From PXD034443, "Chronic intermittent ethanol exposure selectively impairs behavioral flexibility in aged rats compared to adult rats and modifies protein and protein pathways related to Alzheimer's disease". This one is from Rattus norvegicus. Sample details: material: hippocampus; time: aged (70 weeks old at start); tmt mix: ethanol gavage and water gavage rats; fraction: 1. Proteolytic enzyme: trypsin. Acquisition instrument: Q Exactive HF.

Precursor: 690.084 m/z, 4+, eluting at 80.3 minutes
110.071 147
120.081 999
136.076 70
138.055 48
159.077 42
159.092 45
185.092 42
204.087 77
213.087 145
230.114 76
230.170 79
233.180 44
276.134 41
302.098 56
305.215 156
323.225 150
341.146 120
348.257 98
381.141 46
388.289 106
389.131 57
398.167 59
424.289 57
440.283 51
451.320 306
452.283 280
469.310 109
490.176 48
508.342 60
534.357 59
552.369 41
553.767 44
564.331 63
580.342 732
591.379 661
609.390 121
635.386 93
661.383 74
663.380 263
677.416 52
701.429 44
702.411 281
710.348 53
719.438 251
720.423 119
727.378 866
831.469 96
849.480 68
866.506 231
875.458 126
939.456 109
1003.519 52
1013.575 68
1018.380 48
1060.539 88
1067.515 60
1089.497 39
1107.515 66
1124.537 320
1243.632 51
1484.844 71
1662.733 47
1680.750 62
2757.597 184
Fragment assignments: none made
What it could be: no peptide assigned
Observed mass: 2756.307 Da